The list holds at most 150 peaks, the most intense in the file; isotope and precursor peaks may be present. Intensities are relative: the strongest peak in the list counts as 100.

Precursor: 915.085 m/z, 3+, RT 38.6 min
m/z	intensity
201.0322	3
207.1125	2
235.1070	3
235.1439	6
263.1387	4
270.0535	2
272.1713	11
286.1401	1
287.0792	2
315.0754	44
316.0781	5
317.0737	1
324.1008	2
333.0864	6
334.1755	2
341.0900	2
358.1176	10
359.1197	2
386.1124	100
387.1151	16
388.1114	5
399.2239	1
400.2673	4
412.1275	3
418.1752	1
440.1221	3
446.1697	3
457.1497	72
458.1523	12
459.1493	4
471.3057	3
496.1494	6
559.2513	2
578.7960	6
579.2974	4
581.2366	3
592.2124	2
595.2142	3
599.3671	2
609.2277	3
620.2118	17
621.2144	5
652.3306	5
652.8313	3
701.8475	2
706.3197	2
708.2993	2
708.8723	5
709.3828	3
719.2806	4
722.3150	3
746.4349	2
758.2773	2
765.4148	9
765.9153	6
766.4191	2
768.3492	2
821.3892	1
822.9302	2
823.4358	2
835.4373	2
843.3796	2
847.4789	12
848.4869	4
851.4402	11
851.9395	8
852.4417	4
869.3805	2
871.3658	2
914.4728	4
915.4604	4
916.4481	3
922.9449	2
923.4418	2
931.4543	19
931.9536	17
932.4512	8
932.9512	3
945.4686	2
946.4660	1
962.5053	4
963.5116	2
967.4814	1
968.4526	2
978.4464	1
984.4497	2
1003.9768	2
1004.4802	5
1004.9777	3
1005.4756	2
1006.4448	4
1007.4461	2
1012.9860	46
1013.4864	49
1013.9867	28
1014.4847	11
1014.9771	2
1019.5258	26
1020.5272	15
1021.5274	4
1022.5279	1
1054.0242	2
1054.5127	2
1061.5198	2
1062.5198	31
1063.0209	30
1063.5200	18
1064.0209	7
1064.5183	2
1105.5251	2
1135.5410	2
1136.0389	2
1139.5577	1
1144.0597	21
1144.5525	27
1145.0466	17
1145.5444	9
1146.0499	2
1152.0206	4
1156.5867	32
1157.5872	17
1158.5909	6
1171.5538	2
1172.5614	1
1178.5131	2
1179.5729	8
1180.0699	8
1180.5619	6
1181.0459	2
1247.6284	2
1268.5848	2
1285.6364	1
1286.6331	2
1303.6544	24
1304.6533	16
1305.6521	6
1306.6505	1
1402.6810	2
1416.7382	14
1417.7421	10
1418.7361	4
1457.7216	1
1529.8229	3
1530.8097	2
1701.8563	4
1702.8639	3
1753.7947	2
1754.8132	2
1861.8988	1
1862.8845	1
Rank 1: C[Pyro-carbamidomethyl]GNAAYVYC[Carbamidomethyl]GDILFHGDTFQAKPR
Estimated confidence: favoured
Neutral mass: 2742.233 Da
What each peak is:
272.1713	y2
400.2673	y3
471.3057	y4
599.3671	y5
746.4349	y6
847.4789	y7
962.5053	y8
1019.5258	y9
1156.5867	y10
578.7960	y10²⁺
1303.6544	y11
652.3306	y11²⁺
1416.7382	y12
708.8723	y12²⁺
1529.8229	y13
765.4148	y13²⁺
822.9302	y14²⁺
1701.8563	y15
851.4402	y15²⁺
1861.8988	y16
931.4543	y16²⁺
1012.9860	y17²⁺
1062.5198	y18²⁺
1144.0597	y19²⁺
1179.5729	y20²⁺
201.0322	b2
315.0754	b3
386.1124	b4
457.1497	b5
620.2118	b6
719.2806	b7
1139.5577	y10-NH3
1285.6364	y11-H2O
1286.6331	y11-NH3
922.9449	y16-NH3²⁺
1003.9768	y17-H2O²⁺
1004.4802	y17-NH3²⁺
1135.5410	y19-NH3²⁺
440.1221	b5-NH3
287.0792	a3
358.1176	a4
207.1125	int. AY-CO
235.1070	int. AY
235.1439	int. YV-CO
263.1387	int. YV
286.1401	int. GDI
324.1008	int. YC[Carbamidomethyl]
333.0864	int. C[Carbamidomethyl]GD
334.1755	int. AYV
399.2239	int. GDIL
446.1697	int. C[Carbamidomethyl]GDI
496.1494	int. YC[Carbamidomethyl]GD
316.0781	b3+i
359.1197	a4+i
387.1151	b4+i
458.1523	b5+i
579.2974	y10²⁺+i
621.2144	b6+i
652.8313	y11²⁺+i
765.9153	y13²⁺+i
766.4191	y13²⁺+2i
823.4358	y14²⁺+i
848.4869	y7+i
851.9395	y15²⁺+i
852.4417	y15²⁺+2i
923.4418	y16-NH3²⁺+i
931.9536	y16²⁺+i
932.4512	y16²⁺+2i
932.9512	y16²⁺+3i
963.5116	y8+i
1004.9777	y17-NH3²⁺+i
1005.4756	y17-NH3²⁺+2i
1013.4864	y17²⁺+i
1013.9867	y17²⁺+2i
1014.4847	y17²⁺+3i
1020.5272	y9+i
1021.5274	y9+2i
1022.5279	y9+3i
1063.0209	y18²⁺+i
1063.5200	y18²⁺+2i
1064.0209	y18²⁺+3i
1136.0389	y19-NH3²⁺+i
1144.5525	y19²⁺+i
1145.0466	y19²⁺+2i
1145.5444	y19²⁺+3i
1157.5872	y10+i
1158.5909	y10+2i
1180.0699	y20²⁺+i
1180.5619	y20²⁺+2i
1304.6533	y11+i
1305.6521	y11+2i
1306.6505	y11+3i
1417.7421	y12+i
1418.7361	y12+2i
1702.8639	y15+i

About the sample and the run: Derived from Pocillopora acuta. The sample: material: whole larvae (pool of 10); time: stage 4 settler. The digestion used trypsin. Spectra were acquired by HCD fragmentation; the instrument was Q Exactive HF.